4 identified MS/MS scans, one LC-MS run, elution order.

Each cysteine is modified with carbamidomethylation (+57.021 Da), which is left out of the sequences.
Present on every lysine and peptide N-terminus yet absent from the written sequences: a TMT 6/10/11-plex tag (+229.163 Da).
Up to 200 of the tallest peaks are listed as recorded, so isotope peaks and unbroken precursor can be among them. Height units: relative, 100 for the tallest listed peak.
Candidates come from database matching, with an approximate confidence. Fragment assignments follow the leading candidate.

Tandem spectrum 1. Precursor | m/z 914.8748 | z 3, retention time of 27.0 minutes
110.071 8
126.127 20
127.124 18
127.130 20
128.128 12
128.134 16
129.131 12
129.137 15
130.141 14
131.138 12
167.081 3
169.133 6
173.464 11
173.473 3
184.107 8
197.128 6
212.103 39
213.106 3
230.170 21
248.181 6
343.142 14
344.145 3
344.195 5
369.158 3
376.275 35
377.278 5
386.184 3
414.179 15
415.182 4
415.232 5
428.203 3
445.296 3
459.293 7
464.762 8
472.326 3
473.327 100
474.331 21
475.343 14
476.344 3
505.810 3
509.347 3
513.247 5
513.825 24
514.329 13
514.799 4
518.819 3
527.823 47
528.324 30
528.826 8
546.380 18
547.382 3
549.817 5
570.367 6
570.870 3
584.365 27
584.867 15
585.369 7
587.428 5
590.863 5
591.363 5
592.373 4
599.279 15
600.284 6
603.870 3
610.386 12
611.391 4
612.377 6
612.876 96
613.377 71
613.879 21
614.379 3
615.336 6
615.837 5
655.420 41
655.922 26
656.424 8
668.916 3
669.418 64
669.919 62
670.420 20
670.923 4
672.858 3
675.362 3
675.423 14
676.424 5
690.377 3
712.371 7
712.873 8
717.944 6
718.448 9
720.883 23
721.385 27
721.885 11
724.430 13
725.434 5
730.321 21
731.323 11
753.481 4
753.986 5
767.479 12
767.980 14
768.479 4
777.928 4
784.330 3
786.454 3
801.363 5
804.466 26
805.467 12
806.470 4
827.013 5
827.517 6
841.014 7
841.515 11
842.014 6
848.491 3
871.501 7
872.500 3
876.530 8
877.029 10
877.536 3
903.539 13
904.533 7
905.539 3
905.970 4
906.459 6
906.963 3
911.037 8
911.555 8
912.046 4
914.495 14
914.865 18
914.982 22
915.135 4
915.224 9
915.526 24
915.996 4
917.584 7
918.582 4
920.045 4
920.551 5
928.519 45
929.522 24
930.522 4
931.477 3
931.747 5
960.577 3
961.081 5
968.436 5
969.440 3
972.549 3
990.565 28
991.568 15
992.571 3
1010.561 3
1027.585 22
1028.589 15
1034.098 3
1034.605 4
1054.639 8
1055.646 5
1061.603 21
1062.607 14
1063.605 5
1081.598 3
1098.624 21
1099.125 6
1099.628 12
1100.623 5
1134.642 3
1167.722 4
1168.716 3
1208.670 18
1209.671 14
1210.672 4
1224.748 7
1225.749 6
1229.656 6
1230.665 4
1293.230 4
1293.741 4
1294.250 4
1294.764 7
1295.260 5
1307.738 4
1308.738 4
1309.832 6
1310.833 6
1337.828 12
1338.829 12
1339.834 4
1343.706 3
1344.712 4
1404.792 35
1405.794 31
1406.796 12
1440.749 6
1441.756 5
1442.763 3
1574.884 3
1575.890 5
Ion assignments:
- 376.28: y1
- 475.34: y2
- 546.38: y3
- 675.42: y4
- 804.47: y5
- 903.54: y6
- 990.57: y7
- 1061.60: y8
- 1208.67: y9
- 1307.74: y10
- 1404.79: y11
- 1574.88: y13
- 587.43: b1
- 917.58: b5
- 459.29: b5^2+
- 1054.64: b6
- 527.82: b6^2+
- 1167.72: b7
- 584.37: b7^2+
- 1224.75: b8
- 612.88: b8^2+
- 1337.83: b9
- 669.42: b9^2+
- 717.94: b10^2+
- 767.48: b11^2+
- 841.01: b12^2+
- 876.53: b13^2+
- 920.05: b14^2+
- 1034.10: b16^2+
- 1098.62: b17^2+
- 786.45: y5-H2O
- 972.55: y7-H2O
- 518.82: b6-H2O^2+
- 603.87: b8-H2O^2+
- 911.04: b14-H2O^2+
- 960.58: b15-H2O^2+
- 1309.83: a9
- 169.13: internal-PV-CO
- 197.13: internal-PV
- 344.20: internal-PVF
- 415.23: internal-PVFA
- 110.07: immonium H
- 230.17: cleaved tag
- 126.13: reporter
- 127.12: reporter
- 127.13: reporter
- 128.13: reporter
- 128.13: reporter
- 129.13: reporter
- 129.14: reporter
- 130.14: reporter
- 131.14: reporter
- 377.28: y1 iso1
- 476.34: y2 iso1
- 528.32: b6^2+ iso1
- 528.83: b6^2+ iso2
- 547.38: y3 iso1
- 584.87: b7^2+ iso1
- 585.37: b7^2+ iso2
- 613.38: b8^2+ iso1
- 613.88: b8^2+ iso2
- 614.38: b8^2+ iso3
- 669.92: b9^2+ iso1
- 670.42: b9^2+ iso2
- 670.92: b9^2+ iso3
- 676.42: y4 iso1
- 718.45: b10^2+ iso1
- 767.98: b11^2+ iso1
- 768.48: b11^2+ iso2
- 805.47: y5 iso1
- 806.47: y5 iso2
- 841.52: b12^2+ iso1
- 842.01: b12^2+ iso2
- 877.03: b13^2+ iso1
- 877.54: b13^2+ iso2
- 918.58: b5 iso1
- 920.55: b14^2+ iso1
- 961.08: b15-H2O^2+ iso1
- 991.57: y7 iso1
- 992.57: y7 iso2
- 1034.61: b16^2+ iso1
- 1055.65: b6 iso1
- 1062.61: y8 iso1
- 1063.61: y8 iso2
- 1099.13: b17^2+ iso1
- 1099.63: b17^2+ iso2
- 1168.72: b7 iso1
- 1209.67: y9 iso1
- 1210.67: y9 iso2
- 1225.75: b8 iso1
- 1308.74: y10 iso1
- 1310.83: a9 iso1
- 1338.83: b9 iso1
- 1339.83: b9 iso2
- 1405.79: y11 iso1
- 1406.80: y11 iso2
- 1575.89: y13 iso1
Possible identities:
1. KAGTTHLGLPVFASVEEAVK selected as M+1, 99%
Formula: C117[13C]12H212N27[15N]3O34
Bond coverage: 16 of 19
Protein match: Succinate--CoA ligase [ADP-forming] subunit alpha, mitochondrial (CTHT_0068800, G0SH58)
Position in protein: 78-97

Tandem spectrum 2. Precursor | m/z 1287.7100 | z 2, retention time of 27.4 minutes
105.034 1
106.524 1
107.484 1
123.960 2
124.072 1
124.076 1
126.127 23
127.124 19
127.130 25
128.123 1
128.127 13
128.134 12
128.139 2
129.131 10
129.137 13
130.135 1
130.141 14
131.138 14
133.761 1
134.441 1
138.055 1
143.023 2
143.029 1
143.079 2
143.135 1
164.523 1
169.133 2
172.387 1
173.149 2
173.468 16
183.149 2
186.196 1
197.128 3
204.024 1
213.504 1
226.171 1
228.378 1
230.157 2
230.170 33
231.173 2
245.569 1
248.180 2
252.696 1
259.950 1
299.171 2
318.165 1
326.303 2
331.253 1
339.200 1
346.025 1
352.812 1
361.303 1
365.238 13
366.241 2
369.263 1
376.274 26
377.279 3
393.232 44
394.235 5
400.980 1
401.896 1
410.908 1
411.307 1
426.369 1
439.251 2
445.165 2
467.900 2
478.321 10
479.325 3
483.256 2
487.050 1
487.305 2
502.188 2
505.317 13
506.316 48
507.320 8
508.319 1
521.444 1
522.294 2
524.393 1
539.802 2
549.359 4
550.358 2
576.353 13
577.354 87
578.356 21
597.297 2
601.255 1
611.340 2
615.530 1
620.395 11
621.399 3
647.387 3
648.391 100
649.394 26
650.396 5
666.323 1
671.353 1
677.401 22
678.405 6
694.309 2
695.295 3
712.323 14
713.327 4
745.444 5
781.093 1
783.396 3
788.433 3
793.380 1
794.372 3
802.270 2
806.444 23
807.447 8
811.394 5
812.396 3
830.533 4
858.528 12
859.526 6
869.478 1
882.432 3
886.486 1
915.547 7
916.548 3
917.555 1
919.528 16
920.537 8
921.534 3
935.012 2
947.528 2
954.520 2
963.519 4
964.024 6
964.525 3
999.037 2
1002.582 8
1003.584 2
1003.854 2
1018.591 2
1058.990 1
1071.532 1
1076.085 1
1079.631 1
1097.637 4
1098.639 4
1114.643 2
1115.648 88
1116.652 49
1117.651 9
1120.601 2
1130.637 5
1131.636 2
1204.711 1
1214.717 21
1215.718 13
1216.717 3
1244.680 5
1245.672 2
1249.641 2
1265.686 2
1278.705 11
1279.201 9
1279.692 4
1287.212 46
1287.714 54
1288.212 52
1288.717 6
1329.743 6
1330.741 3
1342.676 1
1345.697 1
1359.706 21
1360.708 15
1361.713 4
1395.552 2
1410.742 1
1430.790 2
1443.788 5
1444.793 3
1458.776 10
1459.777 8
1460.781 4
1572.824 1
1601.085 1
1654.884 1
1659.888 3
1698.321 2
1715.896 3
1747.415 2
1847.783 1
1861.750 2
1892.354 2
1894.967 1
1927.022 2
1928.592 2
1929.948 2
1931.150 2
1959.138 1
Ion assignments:
- 376.27: y1
- 505.32: y2
- 576.35: y3
- 677.40: y4
- 806.44: y5
- 919.53: y6
- 1018.59: y7
- 1115.65: y8
- 1214.72: y9
- 1329.74: y10
- 1443.79: y11
- 1715.90: y14
- 963.52: y16^2+
- 999.04: y17^2+
- 393.23: b1
- 506.32: b2
- 577.35: b3
- 648.39: b4
- 745.44: b5
- 858.53: b6
- 915.55: b7
- 1002.58: b8
- 1130.64: b9
- 1244.68: b10
- 1359.71: b11
- 1458.78: b12
- 1654.88: b14
- 487.31: y2-H2O
- 788.43: y5-H2O
- 1097.64: y8-H2O
- 954.52: y16-H2O^2+
- 1342.68: b11-NH3
- 365.24: a1
- 478.32: a2
- 549.36: a3
- 620.40: a4
- 830.53: a6
- 1278.71: prec-NH3^2+
- 1287.21: prec^2+
- 169.13: internal-VP-CO
- 197.13: internal-VP
- 339.20: internal-APLG
- 439.25: internal-PVIE
- 445.17: internal-SQND
- 483.26: internal-PLGSQ
- 597.30: internal-PLGSQN
- 611.34: internal-PVIETA
- 230.17: cleaved tag
- 126.13: reporter
- 127.12: reporter
- 127.13: reporter
- 128.12: reporter
- 128.13: reporter
- 128.13: reporter
- 128.14: reporter
- 129.13: reporter
- 129.14: reporter
- 130.14: reporter
- 130.14: reporter
- 131.14: reporter
- 231.17: cleaved tag iso1
- 366.24: a1 iso1
- 377.28: y1 iso1
- 394.24: b1 iso1
- 479.33: a2 iso1
- 507.32: b2 iso1
- 508.32: b2 iso2
- 550.36: a3 iso1
- 578.36: b3 iso1
- 621.40: a4 iso1
- 649.39: b4 iso1
- 650.40: b4 iso2
- 678.41: y4 iso1
- 807.45: y5 iso1
- 859.53: b6 iso1
- 916.55: b7 iso1
- 917.56: b7 iso2
- 920.54: y6 iso1
- 921.53: y6 iso2
- 964.02: y16^2+ iso1
- 964.53: y16^2+ iso2
- 1003.58: b8 iso1
- 1098.64: y8-H2O iso1
- 1116.65: y8 iso1
- 1117.65: y8 iso2
- 1131.64: b9 iso1
- 1215.72: y9 iso1
- 1216.72: y9 iso2
- 1245.67: b10 iso1
- 1279.20: prec-NH3^2+ iso1
- 1279.69: prec-NH3^2+ iso2
- 1287.71: prec^2+ iso1
- 1288.21: prec^2+ iso2
- 1288.72: prec^2+ iso3
- 1330.74: y10 iso1
- 1360.71: b11 iso1
- 1361.71: b11 iso2
- 1444.79: y11 iso1
- 1459.78: b12 iso1
- 1460.78: b12 iso2
Possible identities:
1. YIAAPLGSQNDVPVIETAEK selected as M+1, 99%
Formula: C110[13C]8H191N25[15N]2O36
Bond coverage: 19 of 19
Protein match: Putative bifunctional purine biosynthesis protein (CTHT_0057880, G0SCN7)
Position in protein: 559-578

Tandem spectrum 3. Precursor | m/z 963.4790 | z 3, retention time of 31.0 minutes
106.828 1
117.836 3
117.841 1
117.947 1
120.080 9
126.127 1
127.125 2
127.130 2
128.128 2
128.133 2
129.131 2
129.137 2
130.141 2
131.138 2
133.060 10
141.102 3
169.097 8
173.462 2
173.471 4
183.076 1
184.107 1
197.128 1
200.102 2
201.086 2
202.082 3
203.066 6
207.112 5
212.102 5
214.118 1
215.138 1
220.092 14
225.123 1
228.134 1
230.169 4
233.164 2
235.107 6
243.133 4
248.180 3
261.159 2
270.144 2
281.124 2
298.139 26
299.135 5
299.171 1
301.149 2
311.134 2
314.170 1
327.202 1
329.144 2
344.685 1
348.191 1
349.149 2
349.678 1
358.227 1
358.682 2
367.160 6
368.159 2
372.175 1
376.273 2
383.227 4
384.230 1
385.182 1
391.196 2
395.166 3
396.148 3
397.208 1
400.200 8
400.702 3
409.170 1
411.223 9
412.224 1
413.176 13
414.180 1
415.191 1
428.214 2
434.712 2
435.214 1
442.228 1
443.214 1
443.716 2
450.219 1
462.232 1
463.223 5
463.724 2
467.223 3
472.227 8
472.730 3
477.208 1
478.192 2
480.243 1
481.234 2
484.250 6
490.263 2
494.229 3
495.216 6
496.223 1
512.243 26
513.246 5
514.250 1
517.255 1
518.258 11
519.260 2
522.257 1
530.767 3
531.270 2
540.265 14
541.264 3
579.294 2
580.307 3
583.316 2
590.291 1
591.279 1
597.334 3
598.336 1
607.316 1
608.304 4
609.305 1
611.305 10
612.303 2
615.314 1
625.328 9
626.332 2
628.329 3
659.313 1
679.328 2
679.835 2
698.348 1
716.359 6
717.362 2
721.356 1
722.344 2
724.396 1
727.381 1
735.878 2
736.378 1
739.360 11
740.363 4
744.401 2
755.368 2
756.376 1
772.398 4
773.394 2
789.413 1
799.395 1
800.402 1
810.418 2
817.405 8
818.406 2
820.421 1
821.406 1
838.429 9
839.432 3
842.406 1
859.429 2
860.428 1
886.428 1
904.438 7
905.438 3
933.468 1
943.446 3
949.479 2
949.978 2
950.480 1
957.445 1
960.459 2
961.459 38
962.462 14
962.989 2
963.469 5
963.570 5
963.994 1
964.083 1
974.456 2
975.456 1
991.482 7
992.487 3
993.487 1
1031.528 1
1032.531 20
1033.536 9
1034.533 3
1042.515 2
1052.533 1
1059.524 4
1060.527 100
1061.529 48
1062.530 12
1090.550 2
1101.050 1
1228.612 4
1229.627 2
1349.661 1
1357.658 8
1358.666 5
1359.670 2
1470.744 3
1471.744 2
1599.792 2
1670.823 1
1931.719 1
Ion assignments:
- 133.06: y1
- 220.09: y2
- 367.16: y3
- 480.24: y4
- 991.48: y9
- 1090.55: y10
- 358.23: b2
- 518.26: b3
- 615.31: b4
- 716.36: b5
- 817.41: b6
- 904.44: b7
- 961.46: b8
- 1060.53: b9
- 1228.61: b11
- 1357.66: b12
- 1470.74: b13
- 1599.79: b14
- 1670.82: b15
- 202.08: y2-H2O
- 203.07: y2-NH3
- 349.15: y3-H2O
- 462.23: y4-H2O
- 463.22: y4-NH3
- 974.46: y9-NH3
- 698.35: b5-H2O
- 799.40: b6-H2O
- 886.43: b7-H2O
- 943.45: b8-H2O
- 1042.52: b9-H2O
- 490.26: a3
- 789.41: a6
- 933.47: a8
- 1032.53: a9
- 141.10: internal-PA-CO
- 169.10: internal-PA
- 183.08: internal-AE-H2O
- 184.11: internal-PN-CO
- 197.13: internal-VP
- 200.10: internal-AQ
- 201.09: internal-AE
- 207.11: internal-FS-CO
- 212.10: internal-PN
- 214.12: internal-NV
- 215.14: internal-EI-CO
- 225.12: internal-EI-H2O
- 228.13: internal-QV
- 233.16: internal-IF-CO
- 235.11: internal-FS
- 243.13: internal-EI
- 261.16: internal-IF
- 281.12: internal-PNS-H2O
- 298.14: internal-PAE
- 299.14: internal-PNS
- 299.17: internal-AQV
- 301.15: internal-SNV
- 311.13: internal-EAQ-H2O
- 314.17: internal-AEI
- 327.20: internal-NVI
- 329.14: internal-EAQ
- 348.19: internal-IFS
- 372.18: internal-EIE
- 397.21: internal-VPAE
- 411.22: internal-PAEI
- 413.18: internal-PNSN
- 415.19: internal-NSNV
- 428.21: internal-EAQV
- 442.23: internal-IEAQ
- 443.21: internal-AEIE
- 512.24: internal-PNSNV
- 540.27: internal-PAEIE
- 611.31: internal-PAEIEA
- 625.33: internal-PNSNVI
- 120.08: immonium F
- 230.17: cleaved tag
- 126.13: reporter
- 127.13: reporter
- 127.13: reporter
- 128.13: reporter
- 128.13: reporter
- 129.13: reporter
- 129.14: reporter
- 130.14: reporter
- 131.14: reporter
- 412.22: internal-PAEI iso1
- 414.18: internal-PNSN iso1
- 513.25: internal-PNSNV iso1
- 514.25: internal-PNSNV iso2
- 519.26: b3 iso1
- 541.26: internal-PAEIE iso1
- 612.30: internal-PAEIEA iso1
- 626.33: internal-PNSNVI iso1
- 717.36: b5 iso1
- 800.40: b6-H2O iso1
- 818.41: b6 iso1
- 905.44: b7 iso1
- 962.46: b8 iso1
- 963.47: b8 iso2
- 975.46: y9-NH3 iso1
- 992.49: y9 iso1
- 993.49: y9 iso2
- 1033.54: a9 iso1
- 1034.53: a9 iso2
- 1061.53: b9 iso1
- 1062.53: b9 iso2
- 1358.67: b12 iso1
- 1359.67: b12 iso2
- 1471.74: b13 iso1
Possible identities:
1. GACPTTSGVPAEIEAQVPNSNVIFSN, 99%
Formula: C121[13C]4H199N32[15N]O43S
Bond coverage: 19 of 25
Protein match: Glucanase (CTHT_0031000, G0S477)
Position in protein: 417-442

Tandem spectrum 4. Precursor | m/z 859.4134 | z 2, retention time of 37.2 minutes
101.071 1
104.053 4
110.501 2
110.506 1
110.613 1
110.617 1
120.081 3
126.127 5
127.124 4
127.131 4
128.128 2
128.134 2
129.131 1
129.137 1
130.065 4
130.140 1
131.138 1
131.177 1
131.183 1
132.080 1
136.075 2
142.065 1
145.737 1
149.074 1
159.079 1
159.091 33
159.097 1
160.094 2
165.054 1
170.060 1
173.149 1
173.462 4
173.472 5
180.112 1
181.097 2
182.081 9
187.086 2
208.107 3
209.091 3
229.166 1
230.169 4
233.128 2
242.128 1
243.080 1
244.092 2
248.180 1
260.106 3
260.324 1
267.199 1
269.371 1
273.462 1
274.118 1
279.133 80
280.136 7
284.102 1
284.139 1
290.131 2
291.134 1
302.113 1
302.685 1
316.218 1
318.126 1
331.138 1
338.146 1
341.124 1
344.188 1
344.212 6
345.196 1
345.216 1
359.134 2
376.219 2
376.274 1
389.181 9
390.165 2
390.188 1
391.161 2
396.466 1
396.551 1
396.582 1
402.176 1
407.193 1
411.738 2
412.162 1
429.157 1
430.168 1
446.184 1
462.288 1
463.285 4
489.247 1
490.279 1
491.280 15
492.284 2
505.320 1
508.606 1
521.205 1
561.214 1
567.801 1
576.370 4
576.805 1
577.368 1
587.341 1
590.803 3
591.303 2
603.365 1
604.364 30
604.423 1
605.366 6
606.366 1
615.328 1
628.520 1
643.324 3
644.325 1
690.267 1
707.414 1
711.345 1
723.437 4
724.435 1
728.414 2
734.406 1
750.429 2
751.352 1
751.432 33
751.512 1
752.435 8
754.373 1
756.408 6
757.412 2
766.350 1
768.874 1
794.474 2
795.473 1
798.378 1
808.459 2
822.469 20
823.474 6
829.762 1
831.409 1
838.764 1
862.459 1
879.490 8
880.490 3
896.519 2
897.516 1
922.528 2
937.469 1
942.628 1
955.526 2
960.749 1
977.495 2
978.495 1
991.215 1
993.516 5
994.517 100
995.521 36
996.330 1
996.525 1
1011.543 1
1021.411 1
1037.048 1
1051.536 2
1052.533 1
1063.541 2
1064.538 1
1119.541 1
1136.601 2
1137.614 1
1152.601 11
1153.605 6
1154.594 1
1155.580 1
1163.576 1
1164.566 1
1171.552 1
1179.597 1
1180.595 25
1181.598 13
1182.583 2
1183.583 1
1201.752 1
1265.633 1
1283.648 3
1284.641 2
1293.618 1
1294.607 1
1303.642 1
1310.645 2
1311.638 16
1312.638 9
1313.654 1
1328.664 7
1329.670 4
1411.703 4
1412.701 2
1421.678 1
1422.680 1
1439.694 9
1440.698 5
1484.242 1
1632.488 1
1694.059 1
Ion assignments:
- 182.08: y1
- 279.13: y2
- 407.19: y3
- 344.21: b1
- 491.28: b2
- 604.36: b3
- 751.43: b4
- 822.47: b5
- 879.49: b6
- 994.52: b7
- 1180.60: b8
- 1311.64: b9
- 1439.69: b10
- 389.18: y3-H2O
- 390.17: y3-NH3
- 521.21: y4-NH3
- 587.34: b3-NH3
- 734.41: b4-NH3
- 862.46: b6-NH3
- 977.50: b7-NH3
- 1163.58: b8-NH3
- 1293.62: b9-H2O
- 1421.68: b10-H2O
- 1422.68: b10-NH3
- 316.22: a1
- 463.29: a2
- 576.37: a3
- 723.44: a4
- 794.47: a5
- 1152.60: a8
- 1283.65: a9
- 1411.70: a10
- 244.09: internal-AGD
- 260.11: internal-MQ
- 274.12: internal-DW-CO
- 290.13: internal-WM-CO
- 302.11: internal-DW
- 318.13: internal-WM
- 359.13: internal-GDW
- 391.16: internal-FAGD
- 430.17: internal-AGDW
- 446.18: internal-WMQ
- 561.21: internal-DWMQ
- 101.07: immonium Q
- 104.05: immonium M
- 120.08: immonium F
- 136.08: immonium Y
- 159.09: immonium W
- 230.17: cleaved tag
- 126.13: reporter
- 127.12: reporter
- 127.13: reporter
- 128.13: reporter
- 128.13: reporter
- 129.13: reporter
- 129.14: reporter
- 130.14: reporter
- 131.14: reporter
- 160.09: immonium W iso1
- 280.14: y2 iso1
- 291.13: internal-WM-CO iso1
- 345.22: b1 iso1
- 390.19: y3-H2O iso1
- 492.28: b2 iso1
- 577.37: a3 iso1
- 605.37: b3 iso1
- 606.37: b3 iso2
- 724.44: a4 iso1
- 752.44: b4 iso1
- 795.47: a5 iso1
- 823.47: b5 iso1
- 880.49: b6 iso1
- 978.50: b7-NH3 iso1
- 995.52: b7 iso1
- 996.53: b7 iso2
- 1153.61: a8 iso1
- 1181.60: b8 iso1
- 1284.64: a9 iso1
- 1312.64: b9 iso1
- 1412.70: a10 iso1
- 1440.70: b10 iso1
Possible identities:
1. NFLFAGDWMQPY, 99%
Formula: C80[13C]4H113N16[15N]O20S
Bond coverage: 11 of 11
Protein match: Carboxypeptidase (CTHT_0026440, G0S6J5)
Position in protein: 438-449

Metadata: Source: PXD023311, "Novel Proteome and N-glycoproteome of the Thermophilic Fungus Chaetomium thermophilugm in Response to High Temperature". organism=Thermochaetoides thermophila. Recorded for this sample: strain: CGMCC 3.17990; material: mycelium; medium: CCM medium; time: 3 days growth; temperature: 30, 50 and 55 °C mixed in one TMT set; fraction: 16. Proteolytic enzyme: trypsin. Fragmentation: HCD; instrument: Q Exactive Plus.